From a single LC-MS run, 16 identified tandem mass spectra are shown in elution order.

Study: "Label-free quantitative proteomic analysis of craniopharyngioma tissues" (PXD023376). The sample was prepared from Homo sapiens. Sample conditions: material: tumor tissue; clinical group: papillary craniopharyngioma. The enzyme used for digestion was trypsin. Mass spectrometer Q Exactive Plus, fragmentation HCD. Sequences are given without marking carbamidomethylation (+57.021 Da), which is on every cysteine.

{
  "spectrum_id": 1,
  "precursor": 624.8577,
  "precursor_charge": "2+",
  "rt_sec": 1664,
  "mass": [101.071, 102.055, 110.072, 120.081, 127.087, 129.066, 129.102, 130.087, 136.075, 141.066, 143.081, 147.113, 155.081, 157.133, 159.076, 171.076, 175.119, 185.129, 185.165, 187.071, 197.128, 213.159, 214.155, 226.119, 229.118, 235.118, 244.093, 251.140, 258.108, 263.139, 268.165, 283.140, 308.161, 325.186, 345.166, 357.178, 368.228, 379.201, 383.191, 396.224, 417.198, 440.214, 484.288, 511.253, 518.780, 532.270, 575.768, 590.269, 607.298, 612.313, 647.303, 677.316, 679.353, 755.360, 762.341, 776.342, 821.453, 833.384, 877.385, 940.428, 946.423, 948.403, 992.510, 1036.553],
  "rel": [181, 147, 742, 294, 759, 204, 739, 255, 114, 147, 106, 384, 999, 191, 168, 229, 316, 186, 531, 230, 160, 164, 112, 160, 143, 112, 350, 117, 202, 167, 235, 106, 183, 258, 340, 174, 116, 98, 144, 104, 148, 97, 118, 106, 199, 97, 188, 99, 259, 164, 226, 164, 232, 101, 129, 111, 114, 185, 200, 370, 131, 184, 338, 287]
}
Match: VINTSHLSIHK
Certainty: 0.90
Alternative assignments: none
Modified residues: none; Theoretical neutral mass: 1247.6986 Da; Share of listed intensity explained: 23%; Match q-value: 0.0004; Source protein: Calpain-5 (CAPN5, O15484)
Assigned peaks:
  110.072 imm H
  129.102 y1-H2O
  130.087 y1-NH3
  147.113 y1
  185.165 a2
  213.159 b2
  484.288 y4
  518.780 y9^2+
  1036.553 y9

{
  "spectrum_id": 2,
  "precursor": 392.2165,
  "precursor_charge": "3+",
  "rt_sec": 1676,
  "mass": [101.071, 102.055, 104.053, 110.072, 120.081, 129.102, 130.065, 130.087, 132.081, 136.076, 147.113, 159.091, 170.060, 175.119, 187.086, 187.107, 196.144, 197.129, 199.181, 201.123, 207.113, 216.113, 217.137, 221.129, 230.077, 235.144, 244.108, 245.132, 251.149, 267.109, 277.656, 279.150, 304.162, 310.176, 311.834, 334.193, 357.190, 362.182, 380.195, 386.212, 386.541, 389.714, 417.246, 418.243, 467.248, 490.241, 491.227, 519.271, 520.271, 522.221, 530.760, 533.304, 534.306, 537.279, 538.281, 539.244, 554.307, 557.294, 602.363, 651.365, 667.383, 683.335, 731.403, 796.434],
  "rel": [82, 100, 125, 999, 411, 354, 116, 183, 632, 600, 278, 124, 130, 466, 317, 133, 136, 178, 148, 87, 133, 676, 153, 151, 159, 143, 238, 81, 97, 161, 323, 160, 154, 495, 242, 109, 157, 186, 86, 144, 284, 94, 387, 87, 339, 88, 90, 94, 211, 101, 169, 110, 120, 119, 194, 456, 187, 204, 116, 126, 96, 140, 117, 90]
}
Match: QLHELHLER
Certainty: 0.99
Alternative assignments: none
Modified residues: none; Theoretical neutral mass: 1173.6255 Da; Share of listed intensity explained: 33%; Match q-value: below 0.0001; Source protein: Unconventional myosin-Ig (MYO1G, B0I1T2)
Assigned peaks:
  101.071 a1
  102.055 imm E
  110.072 imm H
  175.119 y1
  277.656 y4^2+
  304.162 y2
  311.834 y7^3+
  362.182 b3-NH3
  380.195 int. LHE
  386.212 parent-H2O^3+
  386.541 parent-NH3^3+
  389.714 y6-H2O^2+
  417.246 y3
  467.248 y7^2+
  490.241 b4-H2O
  491.227 b4-NH3
  537.279 y4-NH3
  554.307 y4
  667.383 y5
  796.434 y6

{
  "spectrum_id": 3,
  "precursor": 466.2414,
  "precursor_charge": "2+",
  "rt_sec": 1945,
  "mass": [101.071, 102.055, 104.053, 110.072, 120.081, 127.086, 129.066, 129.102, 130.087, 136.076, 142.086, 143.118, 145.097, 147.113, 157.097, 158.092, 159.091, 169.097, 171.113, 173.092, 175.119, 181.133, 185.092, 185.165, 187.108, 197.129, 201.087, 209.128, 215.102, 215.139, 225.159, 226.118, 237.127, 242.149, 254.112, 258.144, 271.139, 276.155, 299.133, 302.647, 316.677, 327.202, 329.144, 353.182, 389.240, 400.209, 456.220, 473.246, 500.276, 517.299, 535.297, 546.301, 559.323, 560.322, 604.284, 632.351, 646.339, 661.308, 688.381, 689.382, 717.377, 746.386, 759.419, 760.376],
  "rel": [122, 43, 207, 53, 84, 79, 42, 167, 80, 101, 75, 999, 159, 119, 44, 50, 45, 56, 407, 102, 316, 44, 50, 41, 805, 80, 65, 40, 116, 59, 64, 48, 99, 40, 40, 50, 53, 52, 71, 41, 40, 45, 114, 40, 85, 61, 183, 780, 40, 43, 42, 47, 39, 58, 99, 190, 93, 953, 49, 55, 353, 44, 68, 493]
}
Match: DVAEQLEK
Certainty: 0.99
Alternative assignments: none
Modified residues: none; Theoretical neutral mass: 930.4658 Da; Share of listed intensity explained: 25%; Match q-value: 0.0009; Source protein: Dolichol-phosphate mannosyltransferase subunit 1 (DPM1, O60762)
Assigned peaks:
  101.071 imm Q
  102.055 imm E
  129.102 y1-H2O
  130.087 y1-NH3
  147.113 y1
  187.108 a2
  215.102 b2
  258.144 a3
  276.155 y2
  329.144 int. AEQ
  389.240 y3
  400.209 y7-NH3^2+
  517.299 y4
  646.339 y5
  717.377 y6

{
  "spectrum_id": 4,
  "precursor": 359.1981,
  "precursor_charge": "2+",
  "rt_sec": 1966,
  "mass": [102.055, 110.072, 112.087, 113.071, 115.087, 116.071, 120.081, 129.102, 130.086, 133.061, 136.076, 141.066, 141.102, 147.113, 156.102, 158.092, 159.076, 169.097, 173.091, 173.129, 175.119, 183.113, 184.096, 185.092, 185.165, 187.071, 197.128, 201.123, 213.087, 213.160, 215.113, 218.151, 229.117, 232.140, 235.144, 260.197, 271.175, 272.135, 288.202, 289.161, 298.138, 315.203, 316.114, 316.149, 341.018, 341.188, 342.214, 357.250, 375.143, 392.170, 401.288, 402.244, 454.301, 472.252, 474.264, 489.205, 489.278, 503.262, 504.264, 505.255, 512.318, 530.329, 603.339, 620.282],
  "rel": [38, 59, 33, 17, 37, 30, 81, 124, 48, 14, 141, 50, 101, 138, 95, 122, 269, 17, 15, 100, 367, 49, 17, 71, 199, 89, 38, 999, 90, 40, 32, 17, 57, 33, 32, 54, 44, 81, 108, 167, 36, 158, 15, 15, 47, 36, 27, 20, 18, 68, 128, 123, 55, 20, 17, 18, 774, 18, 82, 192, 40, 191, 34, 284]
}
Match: DISIGGR
Certainty: 0.95
Alternative assignments: none
Modified residues: none; Theoretical neutral mass: 716.3817 Da; Share of listed intensity explained: 44%; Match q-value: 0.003; Source protein: Laminin subunit alpha-5 (LAMA5, O15230)
Assigned peaks:
  112.087 imm R-NH3
  158.092 y1-NH3
  175.119 y1
  201.123 a2
  215.113 y2-NH3
  229.117 b2
  232.140 y2
  272.135 y3-NH3
  289.161 y3
  298.138 b3-H2O
  316.149 b3
  402.244 y4
  472.252 y5-NH3
  489.278 y5

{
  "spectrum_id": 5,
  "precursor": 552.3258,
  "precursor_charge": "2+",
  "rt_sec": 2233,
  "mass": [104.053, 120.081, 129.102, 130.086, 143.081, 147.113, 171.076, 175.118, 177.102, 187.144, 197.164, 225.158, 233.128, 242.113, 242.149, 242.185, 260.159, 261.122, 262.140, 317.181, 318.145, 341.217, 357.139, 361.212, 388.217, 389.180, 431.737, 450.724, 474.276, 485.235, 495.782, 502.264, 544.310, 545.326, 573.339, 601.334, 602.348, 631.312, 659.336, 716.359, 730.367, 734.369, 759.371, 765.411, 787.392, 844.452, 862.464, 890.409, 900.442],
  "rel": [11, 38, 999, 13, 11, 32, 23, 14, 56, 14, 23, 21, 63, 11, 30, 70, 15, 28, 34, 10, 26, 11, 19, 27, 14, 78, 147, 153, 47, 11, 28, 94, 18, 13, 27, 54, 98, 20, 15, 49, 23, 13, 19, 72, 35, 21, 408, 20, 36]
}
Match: LKPYGALVDK
Certainty: 0.99
Alternative assignments: none
Modified residues: none; Theoretical neutral mass: 1102.6386 Da; Share of listed intensity explained: 73%; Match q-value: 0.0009; Source protein: Collagen alpha-1(VI) chain (COL6A1, P12109)
Assigned peaks:
  129.102 y1-H2O
  130.086 y1-NH3
  147.113 y1
  225.158 b2-NH3
  242.149 int. GAL
  242.185 b2
  262.140 y2
  318.145 int. PYG
  341.217 int. GALV
  361.212 y3
  389.180 int. PYGA
  431.737 y8^2+
  495.782 y9^2+
  502.264 int. PYGAL
  545.326 y5
  601.334 int. PYGALV
  602.348 y6
  765.411 y7
  844.452 y8-H2O
  862.464 y8

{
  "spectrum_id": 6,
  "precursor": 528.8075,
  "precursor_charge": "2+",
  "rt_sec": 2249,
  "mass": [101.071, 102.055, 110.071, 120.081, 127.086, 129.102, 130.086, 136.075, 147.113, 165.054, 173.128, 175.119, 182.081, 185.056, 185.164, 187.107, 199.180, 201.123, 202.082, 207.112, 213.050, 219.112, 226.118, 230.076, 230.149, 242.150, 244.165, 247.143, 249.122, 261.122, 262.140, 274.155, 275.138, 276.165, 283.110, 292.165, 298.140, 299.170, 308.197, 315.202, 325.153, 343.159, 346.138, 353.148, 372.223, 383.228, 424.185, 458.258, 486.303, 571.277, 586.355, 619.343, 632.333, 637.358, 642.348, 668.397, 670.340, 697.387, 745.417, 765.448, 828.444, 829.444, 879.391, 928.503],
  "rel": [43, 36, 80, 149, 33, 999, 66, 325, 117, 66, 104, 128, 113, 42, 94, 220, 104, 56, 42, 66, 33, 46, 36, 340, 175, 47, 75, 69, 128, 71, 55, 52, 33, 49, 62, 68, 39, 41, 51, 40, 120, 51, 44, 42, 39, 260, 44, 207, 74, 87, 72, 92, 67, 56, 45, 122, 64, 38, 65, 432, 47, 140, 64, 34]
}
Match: KYPPLPVDK
Certainty: 0.99
Alternative assignments: none
Modified residues: none; Theoretical neutral mass: 1055.6015 Da; Share of listed intensity explained: 43%; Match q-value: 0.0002; Source protein: Receptor-type tyrosine-protein phosphatase alpha (PTPRA, P18433)
Assigned peaks:
  129.102 y1-H2O
  130.086 y1-NH3
  136.075 imm Y
  147.113 y1
  262.140 y2
  274.155 b2-H2O
  275.138 b2-NH3
  292.165 b2
  308.197 int. PPL
  383.228 y7^2+
  458.258 y4
  619.343 int. PPLPVD
  668.397 y6
  765.448 y7

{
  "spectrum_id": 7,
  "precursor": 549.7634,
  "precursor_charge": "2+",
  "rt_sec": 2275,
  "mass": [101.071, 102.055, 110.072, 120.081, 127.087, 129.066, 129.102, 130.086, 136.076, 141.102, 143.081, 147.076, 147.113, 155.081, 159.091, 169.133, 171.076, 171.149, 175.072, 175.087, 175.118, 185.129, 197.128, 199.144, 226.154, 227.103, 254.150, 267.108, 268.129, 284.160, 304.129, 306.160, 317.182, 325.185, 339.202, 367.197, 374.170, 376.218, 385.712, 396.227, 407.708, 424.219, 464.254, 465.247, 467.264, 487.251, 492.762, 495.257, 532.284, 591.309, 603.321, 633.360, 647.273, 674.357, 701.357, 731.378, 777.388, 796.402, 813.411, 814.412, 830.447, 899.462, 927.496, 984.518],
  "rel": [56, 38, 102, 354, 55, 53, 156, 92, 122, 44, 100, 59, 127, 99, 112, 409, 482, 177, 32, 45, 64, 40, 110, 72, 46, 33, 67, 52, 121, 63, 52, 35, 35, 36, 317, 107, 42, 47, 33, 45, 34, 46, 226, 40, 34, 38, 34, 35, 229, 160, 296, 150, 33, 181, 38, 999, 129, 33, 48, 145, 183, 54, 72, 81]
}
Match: SSFWSQTQK
Certainty: 0.99
Alternative assignments: none
Modified residues: none; Theoretical neutral mass: 1097.5142 Da; Share of listed intensity explained: 19%; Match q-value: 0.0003; Source protein: ABC-type organic anion transporter ABCA8 (ABCA8, O94911)
Assigned peaks:
  101.071 imm Q
  120.081 imm F
  129.102 y1-H2O
  130.086 y1-NH3
  147.076 a2
  147.113 y1
  159.091 imm W
  175.072 b2
  304.129 b3-H2O
  376.218 y3
  487.251 y4-NH3
  591.309 y5
  777.388 y6

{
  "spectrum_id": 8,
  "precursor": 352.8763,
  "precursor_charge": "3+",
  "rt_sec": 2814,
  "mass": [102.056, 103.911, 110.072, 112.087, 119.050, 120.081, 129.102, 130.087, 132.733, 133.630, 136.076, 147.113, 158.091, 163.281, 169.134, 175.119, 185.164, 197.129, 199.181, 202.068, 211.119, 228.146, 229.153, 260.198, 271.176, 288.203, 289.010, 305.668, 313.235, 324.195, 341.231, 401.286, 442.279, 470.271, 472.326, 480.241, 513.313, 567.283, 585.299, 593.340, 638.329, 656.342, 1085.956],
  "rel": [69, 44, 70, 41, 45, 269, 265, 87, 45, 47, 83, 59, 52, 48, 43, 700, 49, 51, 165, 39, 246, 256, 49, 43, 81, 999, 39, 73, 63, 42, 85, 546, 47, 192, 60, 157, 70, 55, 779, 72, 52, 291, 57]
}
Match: ARLEDALLR
Certainty: 0.99
Alternative assignments: none
Modified residues: none; Theoretical neutral mass: 1055.6087 Da; Share of listed intensity explained: 70%; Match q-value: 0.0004; Source protein: Synemin (SYNM, O15061)
Assigned peaks:
  102.056 imm E
  112.087 imm R-NH3
  158.091 y1-NH3
  175.119 y1
  211.119 b2-NH3
  228.146 b2
  271.176 y2-NH3
  288.203 y2
  313.235 a3
  341.231 b3
  401.286 y3
  442.279 a4
  470.271 b4
  472.326 y4
  567.283 b5-H2O
  585.299 b5
  638.329 b6-H2O
  656.342 b6

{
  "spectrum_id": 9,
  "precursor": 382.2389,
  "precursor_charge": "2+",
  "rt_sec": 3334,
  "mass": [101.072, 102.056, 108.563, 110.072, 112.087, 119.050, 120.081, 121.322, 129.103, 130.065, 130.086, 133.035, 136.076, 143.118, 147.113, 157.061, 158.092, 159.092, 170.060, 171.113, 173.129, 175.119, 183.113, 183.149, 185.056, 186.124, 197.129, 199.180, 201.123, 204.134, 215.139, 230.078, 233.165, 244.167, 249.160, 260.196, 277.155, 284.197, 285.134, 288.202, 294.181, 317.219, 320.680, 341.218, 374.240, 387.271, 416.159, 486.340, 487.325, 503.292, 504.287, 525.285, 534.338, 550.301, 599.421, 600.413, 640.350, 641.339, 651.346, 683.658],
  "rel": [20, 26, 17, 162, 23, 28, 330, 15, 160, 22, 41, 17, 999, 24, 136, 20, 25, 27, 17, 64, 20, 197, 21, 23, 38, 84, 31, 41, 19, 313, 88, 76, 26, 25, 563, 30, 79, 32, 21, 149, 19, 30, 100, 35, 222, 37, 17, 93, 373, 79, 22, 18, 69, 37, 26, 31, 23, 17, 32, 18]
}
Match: YIIGIGK
Certainty: 0.99
Alternative assignments: none
Modified residues: none; Theoretical neutral mass: 762.4640 Da; Share of listed intensity explained: 60%; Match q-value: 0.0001; Source protein: Integrin alpha-L (ITGAL, P20701)
Assigned peaks:
  129.103 y1-H2O
  130.086 y1-NH3
  136.076 imm Y
  143.118 int. IG-CO
  147.113 y1
  171.113 int. IG
  186.124 y2-H2O
  204.134 y2
  244.167 y5^2+
  249.160 a2
  277.155 b2
  284.197 int. IIG
  317.219 y3
  341.218 int. IGIG
  374.240 y4
  487.325 y5
  600.413 y6

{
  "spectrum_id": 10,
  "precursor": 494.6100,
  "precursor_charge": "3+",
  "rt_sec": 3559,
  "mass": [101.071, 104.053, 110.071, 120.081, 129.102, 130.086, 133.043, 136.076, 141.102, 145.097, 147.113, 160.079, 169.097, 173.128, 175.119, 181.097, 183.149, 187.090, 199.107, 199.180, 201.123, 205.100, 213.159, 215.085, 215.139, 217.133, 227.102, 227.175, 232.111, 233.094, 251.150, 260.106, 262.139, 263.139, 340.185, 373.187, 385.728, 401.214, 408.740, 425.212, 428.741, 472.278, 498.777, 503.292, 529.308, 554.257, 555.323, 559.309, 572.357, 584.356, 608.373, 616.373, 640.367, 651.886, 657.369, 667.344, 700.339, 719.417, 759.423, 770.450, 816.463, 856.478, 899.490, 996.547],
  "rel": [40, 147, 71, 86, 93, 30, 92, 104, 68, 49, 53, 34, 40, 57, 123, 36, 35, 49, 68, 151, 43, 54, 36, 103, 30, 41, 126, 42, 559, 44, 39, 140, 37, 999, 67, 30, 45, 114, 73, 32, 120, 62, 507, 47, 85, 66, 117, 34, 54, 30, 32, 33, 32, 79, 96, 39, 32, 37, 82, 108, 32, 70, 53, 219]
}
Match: SDVAIVKEGWLHK
Certainty: 0.85
Alternative assignments: none
Modified residues: none; Theoretical neutral mass: 1480.8038 Da; Share of listed intensity explained: 19%; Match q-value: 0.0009; Source protein: RAC-alpha serine/threonine-protein kinase (AKT1, P31749)
Assigned peaks:
  110.071 imm H
  129.102 y1-H2O
  130.086 y1-NH3
  147.113 y1
  498.777 y8^2+
  555.323 y9^2+
  640.367 y5
  899.490 b9
  996.547 y8

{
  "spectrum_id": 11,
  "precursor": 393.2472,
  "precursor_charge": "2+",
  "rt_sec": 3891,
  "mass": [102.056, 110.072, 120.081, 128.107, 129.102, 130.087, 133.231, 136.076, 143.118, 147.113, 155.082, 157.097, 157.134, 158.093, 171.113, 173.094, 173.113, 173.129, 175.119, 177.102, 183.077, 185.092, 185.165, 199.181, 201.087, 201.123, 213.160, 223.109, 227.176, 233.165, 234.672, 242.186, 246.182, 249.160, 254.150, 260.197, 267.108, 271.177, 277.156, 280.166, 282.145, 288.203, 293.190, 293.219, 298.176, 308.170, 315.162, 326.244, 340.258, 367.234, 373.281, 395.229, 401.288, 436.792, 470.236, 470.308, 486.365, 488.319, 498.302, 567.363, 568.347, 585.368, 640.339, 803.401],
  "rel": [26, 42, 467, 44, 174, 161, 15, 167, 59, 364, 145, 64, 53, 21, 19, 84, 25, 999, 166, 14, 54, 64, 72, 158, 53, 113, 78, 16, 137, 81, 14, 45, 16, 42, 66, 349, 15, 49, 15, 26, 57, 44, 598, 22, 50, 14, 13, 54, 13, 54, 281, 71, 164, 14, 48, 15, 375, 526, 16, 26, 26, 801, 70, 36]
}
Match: SLPSLLR
Certainty: 0.85
Alternative assignments: SIPSLIR - 0.15
Modified residues: none; Theoretical neutral mass: 784.4807 Da; Share of listed intensity explained: 51%; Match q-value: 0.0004
Assigned peaks for the first candidate:
  157.097 int. PS-CO
  158.093 y1-NH3
  173.129 a2
  175.119 y1
  185.092 int. PS
  199.181 int. LL-CO
  201.123 b2
  227.176 int. LL
  271.177 y2-NH3
  280.166 b3-H2O
  288.203 y2
  293.190 y5^2+
  298.176 b3
  401.288 y3
  470.308 y4-H2O
  488.319 y4
  567.363 y5-H2O
  568.347 y5-NH3
  585.368 y5

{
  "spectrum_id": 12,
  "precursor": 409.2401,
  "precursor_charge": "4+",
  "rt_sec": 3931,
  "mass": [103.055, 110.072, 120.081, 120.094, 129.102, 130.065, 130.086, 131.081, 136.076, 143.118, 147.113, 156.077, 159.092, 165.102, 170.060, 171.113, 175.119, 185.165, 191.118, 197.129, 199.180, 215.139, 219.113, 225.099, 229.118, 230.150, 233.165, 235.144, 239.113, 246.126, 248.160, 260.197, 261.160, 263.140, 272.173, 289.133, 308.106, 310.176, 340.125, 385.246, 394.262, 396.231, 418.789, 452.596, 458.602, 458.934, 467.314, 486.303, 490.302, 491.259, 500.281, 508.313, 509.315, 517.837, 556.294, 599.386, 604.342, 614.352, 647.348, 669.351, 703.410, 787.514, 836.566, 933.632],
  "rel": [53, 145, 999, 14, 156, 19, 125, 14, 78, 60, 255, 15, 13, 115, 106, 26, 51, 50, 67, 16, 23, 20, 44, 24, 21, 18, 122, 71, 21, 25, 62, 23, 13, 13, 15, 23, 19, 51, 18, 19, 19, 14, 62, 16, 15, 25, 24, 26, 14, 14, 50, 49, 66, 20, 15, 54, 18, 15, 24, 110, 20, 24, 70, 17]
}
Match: FIDSHTPPLRPILK
Certainty: 0.90
Alternative assignments: none
Modified residues: none; Theoretical neutral mass: 1632.9352 Da; Share of listed intensity explained: 56%; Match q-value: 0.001; Source protein: Equilibrative nucleoside transporter 3 (SLC29A3, Q9BZD2)
Assigned peaks:
  110.072 imm H
  120.081 imm F
  129.102 y1-H2O
  130.086 y1-NH3
  147.113 y1
  225.099 int. SH
  229.118 int. ID
  233.165 a2
  239.113 int. HT
  260.197 y2
  261.160 b2
  340.125 int. DSH
  418.789 y7^2+
  458.602 y12^3+
  467.314 y8^2+
  517.837 y9^2+
  836.566 y7
  933.632 y8

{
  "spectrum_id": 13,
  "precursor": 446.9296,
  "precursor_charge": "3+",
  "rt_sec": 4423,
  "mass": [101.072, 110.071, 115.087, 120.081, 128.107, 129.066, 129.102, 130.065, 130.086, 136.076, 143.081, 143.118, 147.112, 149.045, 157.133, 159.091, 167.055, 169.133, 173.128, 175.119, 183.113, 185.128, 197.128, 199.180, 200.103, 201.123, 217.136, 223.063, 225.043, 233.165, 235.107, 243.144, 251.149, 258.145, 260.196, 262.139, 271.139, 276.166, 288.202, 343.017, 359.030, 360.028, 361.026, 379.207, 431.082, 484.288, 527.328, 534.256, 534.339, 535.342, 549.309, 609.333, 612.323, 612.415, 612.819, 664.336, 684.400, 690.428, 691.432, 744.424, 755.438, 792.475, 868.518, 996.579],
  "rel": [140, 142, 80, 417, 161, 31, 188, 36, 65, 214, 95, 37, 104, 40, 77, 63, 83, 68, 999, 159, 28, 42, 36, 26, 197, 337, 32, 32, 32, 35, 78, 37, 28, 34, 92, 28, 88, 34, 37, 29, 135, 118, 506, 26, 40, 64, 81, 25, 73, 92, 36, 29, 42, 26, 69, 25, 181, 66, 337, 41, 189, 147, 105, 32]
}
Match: TVAAGALASLSHLK
Certainty: 0.99
Alternative assignments: none
Modified residues: none; Theoretical neutral mass: 1337.7667 Da; Share of listed intensity explained: 40%; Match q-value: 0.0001; Source protein: Immunoglobulin superfamily containing leucine-rich repeat protein (ISLR, O14498)
Assigned peaks:
  110.071 imm H
  129.102 y1-H2O
  130.086 y1-NH3
  147.112 y1
  173.128 a2
  183.113 b2-H2O
  200.103 int. AAG
  201.123 b2
  260.196 y2
  271.139 int. AAGA
  484.288 y4
  684.400 y6
  755.438 y7
  868.518 y8
  996.579 y10

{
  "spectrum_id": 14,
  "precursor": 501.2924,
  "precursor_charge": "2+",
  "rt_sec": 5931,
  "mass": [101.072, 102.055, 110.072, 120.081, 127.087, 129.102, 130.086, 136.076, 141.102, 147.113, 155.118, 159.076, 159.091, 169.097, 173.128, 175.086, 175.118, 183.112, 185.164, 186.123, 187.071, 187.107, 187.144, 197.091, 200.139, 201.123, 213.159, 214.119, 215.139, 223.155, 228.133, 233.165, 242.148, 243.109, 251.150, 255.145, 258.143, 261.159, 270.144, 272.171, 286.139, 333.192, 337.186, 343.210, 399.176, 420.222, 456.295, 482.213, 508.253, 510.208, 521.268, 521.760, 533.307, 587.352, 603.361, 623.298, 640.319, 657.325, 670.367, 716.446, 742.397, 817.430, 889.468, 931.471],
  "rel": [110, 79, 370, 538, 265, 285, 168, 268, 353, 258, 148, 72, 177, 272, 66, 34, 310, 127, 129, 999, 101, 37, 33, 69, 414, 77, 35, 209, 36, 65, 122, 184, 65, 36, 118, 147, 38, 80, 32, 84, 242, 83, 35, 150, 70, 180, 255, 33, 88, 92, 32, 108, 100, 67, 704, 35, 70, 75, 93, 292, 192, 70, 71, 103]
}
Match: ADVLFIAPR
Certainty: 0.99
Alternative assignments: none
Modified residues: none; Theoretical neutral mass: 1000.5706 Da; Share of listed intensity explained: 29%; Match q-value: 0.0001; Source protein: Nicastrin (NCSTN, Q92542)
Assigned peaks:
  120.081 imm F
  159.076 a2
  175.118 y1
  187.071 b2
  255.145 y2-NH3
  258.143 a3
  272.171 y2
  286.139 b3
  343.210 y3
  456.295 y4
  603.361 y5
  716.446 y6
Another precursor seems to contribute: NVNIQNFHISWK [z=3] - y1 147.113, b2 214.119, y2 333.192, y3 420.222, y4 533.307, y5 670.367, y6 817.430, y7 931.471

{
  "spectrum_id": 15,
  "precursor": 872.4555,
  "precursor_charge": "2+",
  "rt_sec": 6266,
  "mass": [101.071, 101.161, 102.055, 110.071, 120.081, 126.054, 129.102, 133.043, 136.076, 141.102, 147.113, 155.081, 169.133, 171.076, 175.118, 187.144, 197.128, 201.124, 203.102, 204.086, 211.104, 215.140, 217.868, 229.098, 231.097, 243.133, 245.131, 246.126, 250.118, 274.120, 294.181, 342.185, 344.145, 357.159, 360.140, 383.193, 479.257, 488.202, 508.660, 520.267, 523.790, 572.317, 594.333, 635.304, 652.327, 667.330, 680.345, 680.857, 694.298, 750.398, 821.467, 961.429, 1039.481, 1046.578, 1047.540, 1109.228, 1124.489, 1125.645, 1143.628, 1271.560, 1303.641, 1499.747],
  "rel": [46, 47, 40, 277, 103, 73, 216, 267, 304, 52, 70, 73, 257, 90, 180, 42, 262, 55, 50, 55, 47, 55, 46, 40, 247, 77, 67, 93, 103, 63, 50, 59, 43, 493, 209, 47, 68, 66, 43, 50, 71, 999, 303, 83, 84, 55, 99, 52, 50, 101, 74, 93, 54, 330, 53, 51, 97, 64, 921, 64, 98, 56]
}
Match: MLPVCPPGAGGLPPPQR
Certainty: 0.99
Alternative assignments: none
Modified residues: only the fixed ones; Theoretical neutral mass: 1742.8960 Da; Share of listed intensity explained: 49%; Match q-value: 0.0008; Source protein: Phospholipid-transporting ATPase ABCA1 (ABCA1, O95477)
Assigned peaks:
  101.071 imm Q
  133.043 imm C(cam)
  175.118 y1
  245.131 b2
  342.185 b3
  357.159 int. PVC
  523.790 y11^2+
  572.317 y12^2+
  594.333 y5
  652.327 y13^2+
  750.398 y15^2+
  821.467 y8
  1046.578 y11
  1143.628 y12
  1303.641 y13

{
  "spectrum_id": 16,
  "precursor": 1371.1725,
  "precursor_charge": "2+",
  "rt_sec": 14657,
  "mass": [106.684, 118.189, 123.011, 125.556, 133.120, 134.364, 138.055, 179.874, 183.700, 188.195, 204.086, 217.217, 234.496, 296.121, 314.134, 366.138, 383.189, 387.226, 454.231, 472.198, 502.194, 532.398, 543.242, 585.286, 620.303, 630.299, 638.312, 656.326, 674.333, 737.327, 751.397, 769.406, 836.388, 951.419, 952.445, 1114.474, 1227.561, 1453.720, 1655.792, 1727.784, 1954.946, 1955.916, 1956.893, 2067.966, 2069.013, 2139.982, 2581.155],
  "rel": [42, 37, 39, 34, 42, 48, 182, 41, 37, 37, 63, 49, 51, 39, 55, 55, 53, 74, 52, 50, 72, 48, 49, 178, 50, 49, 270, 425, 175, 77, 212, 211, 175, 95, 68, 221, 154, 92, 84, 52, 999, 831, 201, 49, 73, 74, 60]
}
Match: GTETTLALPMASDLLLYDVTENSMR
Certainty: 0.90
Alternative assignments: none
Modified residues: none; Theoretical neutral mass: 2740.3299 Da; Share of listed intensity explained: 49%; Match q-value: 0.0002; Source protein: Collagen alpha-1(XIV) chain (COL14A1, Q05707)
Assigned peaks:
  472.198 b5-H2O
  502.194 int. PMASD
  585.286 b6-H2O
  656.326 b7-H2O
  674.333 b7
  737.327 y6
  769.406 b8-H2O
  836.388 y7
  951.419 y8
  1114.474 y9
  1227.561 y10
  1453.720 y12
  1655.792 y14
  1954.946 y17